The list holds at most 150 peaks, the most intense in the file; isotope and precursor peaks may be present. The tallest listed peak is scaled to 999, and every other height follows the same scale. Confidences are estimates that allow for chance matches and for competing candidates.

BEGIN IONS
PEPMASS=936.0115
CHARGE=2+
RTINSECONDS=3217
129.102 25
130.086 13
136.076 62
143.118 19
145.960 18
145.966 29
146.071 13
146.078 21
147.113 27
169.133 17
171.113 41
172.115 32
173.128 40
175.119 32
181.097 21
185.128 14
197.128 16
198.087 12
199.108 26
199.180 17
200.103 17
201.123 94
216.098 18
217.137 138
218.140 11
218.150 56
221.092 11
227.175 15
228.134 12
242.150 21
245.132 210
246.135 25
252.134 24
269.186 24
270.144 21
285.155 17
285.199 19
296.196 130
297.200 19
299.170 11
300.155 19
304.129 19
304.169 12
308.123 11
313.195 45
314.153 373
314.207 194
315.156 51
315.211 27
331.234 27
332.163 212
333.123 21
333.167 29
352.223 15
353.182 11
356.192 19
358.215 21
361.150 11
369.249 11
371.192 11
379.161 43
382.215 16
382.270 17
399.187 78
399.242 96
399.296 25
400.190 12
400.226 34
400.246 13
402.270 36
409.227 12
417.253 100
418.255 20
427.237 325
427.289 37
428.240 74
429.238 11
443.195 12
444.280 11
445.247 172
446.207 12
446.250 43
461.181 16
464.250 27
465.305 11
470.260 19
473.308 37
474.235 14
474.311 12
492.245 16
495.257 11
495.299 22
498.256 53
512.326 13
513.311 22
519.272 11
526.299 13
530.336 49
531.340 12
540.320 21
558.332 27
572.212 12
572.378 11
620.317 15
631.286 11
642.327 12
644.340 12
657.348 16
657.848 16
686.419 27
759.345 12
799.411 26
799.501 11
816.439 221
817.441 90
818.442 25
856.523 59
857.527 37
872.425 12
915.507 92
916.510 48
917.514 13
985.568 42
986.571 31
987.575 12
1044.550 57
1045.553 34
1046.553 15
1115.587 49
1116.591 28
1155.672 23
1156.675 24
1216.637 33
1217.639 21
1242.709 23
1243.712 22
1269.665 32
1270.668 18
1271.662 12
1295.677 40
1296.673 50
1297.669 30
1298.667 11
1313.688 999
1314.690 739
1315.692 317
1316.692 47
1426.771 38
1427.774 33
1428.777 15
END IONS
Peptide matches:
1) MLSLIPTAEVPVTNMVR (almost certain, 99%)
PTMs: none
Molecular formula: C82H143N21O24S2
Share of listed intensity explained: 78%
Order not shown by the fragments: M1-L2, P11-V12, N14-V16
Peak annotations:
* 1313.69 = y12
* 1314.69 = y12 iso1
* 314.15 = b3-H2O
* 427.24 = b4-H2O
* 1315.69 = y12 iso2
* 816.44 = y7
* 332.16 = b3
* 245.13 = b2
* 314.21 = LSL internal
* 445.25 = b4
* 217.14 = a2
* 296.20 = VPV internal
* 417.25 = a4
* 201.12 = LS internal
* 915.51 = y8
* 817.44 = y7 iso1
* 399.19 = PTAE internal
* 428.24 = b4-H2O iso1
* 1044.55 = y9
* 498.26 = PTAEV internal
* 315.16 = b3-H2O iso1
* 1296.67 = y12-H2O iso1
* 530.34 = a5
* 1115.59 = y10
* 916.51 = y8 iso1
* 1316.69 = y12 iso3
* 446.25 = b4 iso1
* 171.11 = PT-CO internal
* 1295.68 = y12-H2O
* 173.13 = LS-CO internal
* 1426.77 = y13
* 427.29 = LSLI internal
* 1045.55 = y9 iso1
* 1427.77 = y13 iso1
* 1216.64 = y11
* 175.12 = y1
* 1297.67 = y12-H2O iso2
* 333.17 = b3 iso1
* 1116.59 = y10 iso1
* 558.33 = b5
* 315.21 = LSL internal iso1
* 199.11 = PT internal
* 799.41 = y7-NH3
* 818.44 = y7 iso2
* 246.14 = b2 iso1
* 252.13 = PTA-H2O internal
* 540.32 = b5-H2O
* 1217.64 = y11 iso1
* 181.10 = PT-H2O internal
* 270.14 = PTA internal
* 418.26 = a4 iso1
* 297.20 = VPV internal iso1
* 300.16 = AEV internal
* 216.10 = TN internal
* 169.13 = VP-CO internal
* 199.18 = LI-CO internal
* 197.13 = VP internal
* 657.35 = y12^2
* 657.85 = y12^2 iso1
* 227.18 = LI internal
* 1428.78 = y13 iso2
* 620.32 = y5
* 1046.55 = y9 iso2
* 917.51 = y8 iso2
* 642.33 = PVTNMV internal
* 198.09 = TN-H2O internal
* 304.17 = a3
* 400.19 = PTAE internal iso1
* 446.21 = VTNM internal
* 531.34 = a5 iso1
* 218.14 = a2 iso1
* 1298.67 = y12-H2O iso3
* 519.27 = y4

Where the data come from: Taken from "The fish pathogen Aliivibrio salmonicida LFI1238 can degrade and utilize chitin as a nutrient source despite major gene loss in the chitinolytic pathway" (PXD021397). This one is from Aliivibrio salmonicida LFI1238. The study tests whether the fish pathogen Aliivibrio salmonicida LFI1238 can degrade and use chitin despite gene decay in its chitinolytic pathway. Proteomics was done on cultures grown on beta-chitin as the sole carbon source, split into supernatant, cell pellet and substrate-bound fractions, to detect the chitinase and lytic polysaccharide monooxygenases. Recorded for this sample: strain: LFI1238; medium: minimal medium with 1% beta-chitin as sole carbon source; time: mid-exponential phase. Cleaved with trypsin. The mass spectrometer used was Q Exactive, with HCD as the fragmentation method.